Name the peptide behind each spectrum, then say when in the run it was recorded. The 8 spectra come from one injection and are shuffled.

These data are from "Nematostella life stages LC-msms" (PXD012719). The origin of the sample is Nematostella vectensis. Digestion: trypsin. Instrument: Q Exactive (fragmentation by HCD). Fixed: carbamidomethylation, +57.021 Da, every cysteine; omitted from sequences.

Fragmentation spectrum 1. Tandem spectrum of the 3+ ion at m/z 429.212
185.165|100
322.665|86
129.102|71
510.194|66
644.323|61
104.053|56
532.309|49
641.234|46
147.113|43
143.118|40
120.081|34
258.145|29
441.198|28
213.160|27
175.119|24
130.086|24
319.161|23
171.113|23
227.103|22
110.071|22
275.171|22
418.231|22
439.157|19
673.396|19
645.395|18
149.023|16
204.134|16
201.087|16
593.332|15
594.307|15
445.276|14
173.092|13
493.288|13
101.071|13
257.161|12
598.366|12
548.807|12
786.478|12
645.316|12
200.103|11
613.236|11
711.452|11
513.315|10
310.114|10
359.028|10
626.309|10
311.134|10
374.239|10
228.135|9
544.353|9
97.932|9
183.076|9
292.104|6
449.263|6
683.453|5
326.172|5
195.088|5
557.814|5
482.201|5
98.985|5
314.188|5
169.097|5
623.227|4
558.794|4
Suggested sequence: HGDEAMLSAVQK
Match confidence: 0.99
Peak labels: 147.113 is y(1); 275.171 is y(2); 374.239 is y(3); 445.276 is y(4); 532.309 is y(5); 645.395 is y(6); 195.088 is b(2); 310.114 is b(3); 439.157 is b(4); 510.194 is b(5); 641.234 is b(6); 129.102 is y(1)-H2O; 130.086 is y(1)-NH3; 257.161 is y(2)-H2O; 258.145 is y(2)-NH3; 292.104 is b(3)-H2O; 623.227 is b(6)-H2O; 482.201 is a(5); 613.236 is a(6); 101.071 is imm Q; 104.053 is imm M; 110.071 is imm H
Eluted at 51.7 min

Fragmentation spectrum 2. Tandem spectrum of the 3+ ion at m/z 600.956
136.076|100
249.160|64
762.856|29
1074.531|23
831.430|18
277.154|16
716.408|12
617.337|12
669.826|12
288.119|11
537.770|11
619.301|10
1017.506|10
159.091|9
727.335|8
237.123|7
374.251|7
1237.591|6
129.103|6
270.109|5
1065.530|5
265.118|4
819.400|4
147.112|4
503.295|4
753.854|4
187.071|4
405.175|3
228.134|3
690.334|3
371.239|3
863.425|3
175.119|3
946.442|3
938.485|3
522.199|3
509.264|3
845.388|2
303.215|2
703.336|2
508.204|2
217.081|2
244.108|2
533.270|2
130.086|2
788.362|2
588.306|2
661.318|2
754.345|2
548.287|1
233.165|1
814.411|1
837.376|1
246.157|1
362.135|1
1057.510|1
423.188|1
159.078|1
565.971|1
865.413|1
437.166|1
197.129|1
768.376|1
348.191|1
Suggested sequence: YLADTYGWDVNEARK
Match confidence: 0.99
Peak labels: 147.112 is y(1); 303.215 is y(2); 374.251 is y(3); 503.295 is y(4); 617.337 is y(5); 716.408 is y(6); 831.430 is y(7); 1017.506 is y(8); 509.264 is y(8)²⁺; 1074.531 is y(9); 537.770 is y(9)²⁺; 1237.591 is y(10); 619.301 is y(10)²⁺; 669.826 is y(11)²⁺; 762.856 is y(13)²⁺; 819.400 is y(14)²⁺; 277.154 is b(2); 348.191 is b(3); 727.335 is b(6); 129.103 is y(1)-H2O; 130.086 is y(1)-NH3; 814.411 is y(7)-NH3; 1057.510 is y(9)-NH3; 661.318 is y(11)-NH3²⁺; 753.854 is y(13)-H2O²⁺; 754.345 is y(13)-NH3²⁺; 249.160 is a(2); 159.078 is AD-CO internal; 187.071 is AD internal; 217.081 is DT internal; 237.123 is TY-CO internal; 244.108 is GW internal; 265.118 is TY internal; 270.109 is ADT-H2O internal; 288.119 is ADT internal; 437.166 is DTYG internal; 522.199 is YGWD internal; 136.076 is imm Y; 159.091 is imm W
Eluted at 76.3 min

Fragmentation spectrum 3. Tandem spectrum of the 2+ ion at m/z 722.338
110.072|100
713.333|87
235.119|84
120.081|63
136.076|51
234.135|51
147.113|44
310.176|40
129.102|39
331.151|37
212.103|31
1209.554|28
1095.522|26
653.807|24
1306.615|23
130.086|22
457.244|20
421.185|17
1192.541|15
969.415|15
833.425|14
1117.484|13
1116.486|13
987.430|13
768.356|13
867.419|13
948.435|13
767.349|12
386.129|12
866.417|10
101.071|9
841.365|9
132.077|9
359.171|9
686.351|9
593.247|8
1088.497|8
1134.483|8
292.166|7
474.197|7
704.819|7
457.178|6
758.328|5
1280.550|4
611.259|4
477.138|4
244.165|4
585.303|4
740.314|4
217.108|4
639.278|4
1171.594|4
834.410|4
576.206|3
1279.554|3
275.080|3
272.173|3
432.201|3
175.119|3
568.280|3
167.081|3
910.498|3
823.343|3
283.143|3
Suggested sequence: HPNFDFTQFYK
Match confidence: 0.99
Peak labels: 147.113 is y(1); 310.176 is y(2); 457.244 is y(3); 585.303 is y(4); 686.351 is y(5); 833.425 is y(6); 948.435 is y(7); 1095.522 is y(8); 1209.554 is y(9); 1306.615 is y(10); 653.807 is y(10)²⁺; 235.119 is b(2); 611.259 is b(5); 758.328 is b(6); 987.430 is b(8); 1134.483 is b(9); 129.102 is y(1)-H2O; 130.086 is y(1)-NH3; 292.166 is y(2)-H2O; 568.280 is y(4)-NH3; 1192.541 is y(9)-NH3; 217.108 is b(2)-H2O; 331.151 is b(3)-H2O; 593.247 is b(5)-H2O; 740.314 is b(6)-H2O; 841.365 is b(7)-H2O; 421.185 is b(7)-H2O²⁺; 969.415 is b(8)-H2O; 1116.486 is b(9)-H2O; 1117.484 is b(9)-NH3; 1279.554 is b(10)-H2O; 1280.550 is b(10)-NH3; 713.333 is precursor-H2O²⁺; 212.103 is PN internal; 359.171 is PNF internal; 474.197 is PNFD internal; 101.071 is imm Q; 110.072 is imm H; 120.081 is imm F; 136.076 is imm Y
Eluted at 89.5 min

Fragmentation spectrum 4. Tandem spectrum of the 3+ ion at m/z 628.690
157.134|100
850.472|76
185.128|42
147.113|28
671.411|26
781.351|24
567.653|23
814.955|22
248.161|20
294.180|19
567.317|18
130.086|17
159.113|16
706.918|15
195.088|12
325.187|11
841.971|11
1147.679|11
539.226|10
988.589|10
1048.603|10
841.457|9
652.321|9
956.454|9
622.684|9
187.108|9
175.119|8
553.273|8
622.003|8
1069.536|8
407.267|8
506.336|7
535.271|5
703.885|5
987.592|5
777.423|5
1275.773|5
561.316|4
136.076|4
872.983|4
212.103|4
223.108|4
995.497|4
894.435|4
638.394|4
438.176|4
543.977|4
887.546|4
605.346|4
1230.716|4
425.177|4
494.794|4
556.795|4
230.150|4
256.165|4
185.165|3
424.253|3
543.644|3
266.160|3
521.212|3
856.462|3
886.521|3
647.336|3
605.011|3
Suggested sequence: AIASEHKVEGDKIVLFK
Match confidence: 0.99
Peak labels: 147.113 is y(1); 294.180 is y(2); 407.267 is y(3); 506.336 is y(4); 1048.603 is y(9); 1147.679 is y(10); 1275.773 is y(11); 638.394 is y(11)²⁺; 706.918 is y(12)²⁺; 814.955 is y(14)²⁺; 850.472 is y(15)²⁺; 567.317 is y(15)³⁺; 605.011 is y(16)³⁺; 185.128 is b(2); 256.165 is b(3); 130.086 is y(1)-NH3; 841.457 is y(15)-H2O²⁺; 841.971 is y(15)-NH3²⁺; 325.187 is b(4)-H2O; 157.134 is a(2); 622.684 is precursor-H2O³⁺; 266.160 is HK internal; 425.177 is ASEH internal; 567.653 is y(15)³⁺ iso1; 605.346 is y(16)³⁺ iso1
Probably mixed in: HGQDTIELTSKPNLVTK (3+), giving 195.088 is b(2); 248.161 is y(2); 438.176 is b(4); 671.411 is y(6); 781.351 is b(7); 894.435 is b(8)
Eluted at 55.0 min

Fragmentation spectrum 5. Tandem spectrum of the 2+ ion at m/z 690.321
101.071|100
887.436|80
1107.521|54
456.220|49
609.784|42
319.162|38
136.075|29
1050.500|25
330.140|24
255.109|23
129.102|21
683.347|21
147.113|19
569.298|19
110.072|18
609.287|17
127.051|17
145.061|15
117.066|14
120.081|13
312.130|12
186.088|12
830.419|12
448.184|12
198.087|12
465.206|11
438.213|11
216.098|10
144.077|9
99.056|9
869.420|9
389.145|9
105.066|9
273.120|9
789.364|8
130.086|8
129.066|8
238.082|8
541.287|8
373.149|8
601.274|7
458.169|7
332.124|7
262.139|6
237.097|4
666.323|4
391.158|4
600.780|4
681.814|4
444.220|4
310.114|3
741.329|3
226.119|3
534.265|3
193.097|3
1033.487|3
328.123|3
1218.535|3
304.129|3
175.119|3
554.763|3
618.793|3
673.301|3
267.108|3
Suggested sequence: GSQGYGFNLHGDK
Match confidence: 0.99
Peak labels: 147.113 is y(1); 262.139 is y(2); 319.162 is y(3); 456.220 is y(4); 683.347 is y(6); 830.419 is y(7); 887.436 is y(8); 444.220 is y(8)²⁺; 1050.500 is y(9); 1107.521 is y(10); 145.061 is b(2); 273.120 is b(3); 330.140 is b(4); 129.102 is y(1)-H2O; 130.086 is y(1)-NH3; 438.213 is y(4)-H2O; 666.323 is y(6)-NH3; 869.420 is y(8)-H2O; 609.287 is y(11)-H2O²⁺; 609.784 is y(11)-NH3²⁺; 127.051 is b(2)-H2O; 255.109 is b(3)-H2O; 312.130 is b(4)-H2O; 117.066 is a(2); 186.088 is QG internal; 198.087 is SQ-H2O internal; 216.098 is SQ internal; 310.114 is HGD internal; 101.071 is imm Q; 110.072 is imm H; 120.081 is imm F; 136.075 is imm Y
Eluted at 53.1 min

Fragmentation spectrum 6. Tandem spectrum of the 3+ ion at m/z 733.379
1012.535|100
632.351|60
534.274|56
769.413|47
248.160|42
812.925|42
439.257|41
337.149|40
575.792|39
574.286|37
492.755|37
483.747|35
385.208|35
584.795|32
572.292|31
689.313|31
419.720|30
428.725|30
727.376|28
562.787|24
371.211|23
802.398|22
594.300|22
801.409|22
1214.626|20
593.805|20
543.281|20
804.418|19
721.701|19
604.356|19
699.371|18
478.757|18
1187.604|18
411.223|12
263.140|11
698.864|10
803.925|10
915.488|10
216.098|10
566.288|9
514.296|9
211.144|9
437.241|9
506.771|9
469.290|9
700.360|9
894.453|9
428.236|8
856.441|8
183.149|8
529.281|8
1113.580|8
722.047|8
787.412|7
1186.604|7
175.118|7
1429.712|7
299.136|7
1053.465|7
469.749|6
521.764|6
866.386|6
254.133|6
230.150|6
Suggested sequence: RLQAYHSQTTPLIDYYTK
Match confidence: 0.99
Peak labels: 248.160 is y(2); 411.223 is y(3); 574.286 is y(4); 689.313 is y(5); 802.398 is y(6); 915.488 is y(7); 1012.535 is y(8); 506.771 is y(8)²⁺; 1113.580 is y(9); 1214.626 is y(10); 1429.712 is y(12); 469.290 is b(4); 632.351 is b(5); 769.413 is b(6); 385.208 is b(6)²⁺; 856.441 is b(7); 428.725 is b(7)²⁺; 492.755 is b(8)²⁺; 543.281 is b(9)²⁺; 1186.604 is b(10); 593.805 is b(10)²⁺; 698.864 is b(12)²⁺; 812.925 is b(14)²⁺; 894.453 is b(15)²⁺; 230.150 is y(2)-H2O; 419.720 is b(7)-H2O²⁺; 483.747 is b(8)-H2O²⁺; 534.274 is b(9)-H2O²⁺; 584.795 is b(10)-H2O²⁺; 803.925 is b(14)-H2O²⁺; 804.418 is b(14)-NH3²⁺; 604.356 is a(5); 727.376 is precursor-H2O³⁺; 183.149 is PL-CO internal; 211.144 is PL internal; 216.098 is SQ internal; 439.257 is PLID internal
Eluted at 69.4 min

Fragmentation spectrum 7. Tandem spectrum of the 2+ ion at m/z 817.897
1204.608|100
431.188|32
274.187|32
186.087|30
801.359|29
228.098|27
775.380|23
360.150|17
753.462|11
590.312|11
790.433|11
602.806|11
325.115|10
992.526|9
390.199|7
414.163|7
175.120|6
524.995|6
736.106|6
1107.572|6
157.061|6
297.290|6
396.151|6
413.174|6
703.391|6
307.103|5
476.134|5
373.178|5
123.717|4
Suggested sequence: SSANAPDTTSLSLNEK
Match confidence: 0.99
Peak labels: 390.199 is y(3); 590.312 is y(5); 703.391 is y(6); 790.433 is y(7); 992.526 is y(9); 1204.608 is y(11); 602.806 is y(11)²⁺; 360.150 is b(4); 431.188 is b(5); 373.178 is y(3)-NH3; 157.061 is b(2)-H2O; 228.098 is b(3)-H2O; 413.174 is b(5)-H2O; 414.163 is b(5)-NH3; 186.087 is AN internal
Eluted at 59.7 min

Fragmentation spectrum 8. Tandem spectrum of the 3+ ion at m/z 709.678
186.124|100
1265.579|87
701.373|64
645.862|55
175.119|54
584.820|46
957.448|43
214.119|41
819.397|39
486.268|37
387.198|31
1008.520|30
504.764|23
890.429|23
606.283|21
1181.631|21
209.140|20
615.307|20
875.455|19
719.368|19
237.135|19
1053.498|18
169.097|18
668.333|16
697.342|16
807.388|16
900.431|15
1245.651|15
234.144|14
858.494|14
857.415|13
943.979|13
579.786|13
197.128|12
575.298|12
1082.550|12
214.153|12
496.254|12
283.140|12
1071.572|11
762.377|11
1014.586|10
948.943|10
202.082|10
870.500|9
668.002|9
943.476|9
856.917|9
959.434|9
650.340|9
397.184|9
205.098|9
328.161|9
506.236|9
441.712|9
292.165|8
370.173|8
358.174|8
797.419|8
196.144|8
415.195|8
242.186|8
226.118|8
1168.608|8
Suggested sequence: NVNSVGYKPDYAGFEVPDR
Match confidence: 0.99
Peak labels: 175.119 is y(1); 387.198 is y(3); 486.268 is y(4); 615.307 is y(5); 762.377 is y(6); 819.397 is y(7); 890.429 is y(8); 1053.498 is y(9); 1265.579 is y(11); 697.342 is y(12)²⁺; 807.388 is y(14)²⁺; 856.917 is y(15)²⁺; 900.431 is y(16)²⁺; 957.448 is y(17)²⁺; 214.119 is b(2); 328.161 is b(3); 415.195 is b(4); 370.173 is y(3)-NH3; 948.943 is y(17)-NH3²⁺; 397.184 is b(4)-H2O; 496.254 is b(5)-H2O; 186.124 is a(2); 197.128 is VP internal; 202.082 is NS internal; 205.098 is GF internal; 292.165 is YK internal; 358.174 is NSVG internal; 857.415 is y(15)²⁺ iso1
Eluted at 80.2 min